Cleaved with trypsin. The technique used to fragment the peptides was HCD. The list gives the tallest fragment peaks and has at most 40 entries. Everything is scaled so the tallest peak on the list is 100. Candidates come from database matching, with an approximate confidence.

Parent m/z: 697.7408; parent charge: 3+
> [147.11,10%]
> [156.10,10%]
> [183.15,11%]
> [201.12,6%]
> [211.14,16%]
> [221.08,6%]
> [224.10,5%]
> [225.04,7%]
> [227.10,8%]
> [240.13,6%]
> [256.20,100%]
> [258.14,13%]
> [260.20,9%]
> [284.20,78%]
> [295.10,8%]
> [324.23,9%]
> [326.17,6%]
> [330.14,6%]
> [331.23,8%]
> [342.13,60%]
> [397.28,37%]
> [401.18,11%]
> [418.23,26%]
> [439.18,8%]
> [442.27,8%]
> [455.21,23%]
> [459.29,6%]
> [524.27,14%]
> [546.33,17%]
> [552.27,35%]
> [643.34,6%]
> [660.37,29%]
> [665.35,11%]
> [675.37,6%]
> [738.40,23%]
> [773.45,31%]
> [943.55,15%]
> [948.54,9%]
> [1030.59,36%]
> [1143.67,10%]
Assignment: [Carbamidomethyl]-LLLPEDPLISGLLNSQALK
Probability correct: 0.75
Measured neutral mass: 2090.201 Da
Explained peaks: 256.20: a2+, 284.20: b2+, 342.13: internal PED, 397.28: b3+, 1030.59: y10+, 552.27: internal PEDPL, 773.45: y7+, 660.37: y6+, 738.40: b6+, 455.21: internal LPED, 546.33: y5+, 211.14: internal LP, 943.55: y9+, 258.14: internal ISG, 183.15: internal LP-CO, 665.35: internal PEDPLI, 401.18: internal NSQA, 147.11: y1+, 1143.67: y11+, 948.54: b8+, 260.20: y2+, 324.23: internal LLP, 439.18: internal PEDP, 227.10: internal PE, 442.27: y4-NH3+, 331.23: y3+, 240.13: internal ISG-H2O, 459.29: y4+, 643.34: y6-NH3+, 330.14: internal NSQ, 326.17: internal DPL, 201.12: internal IS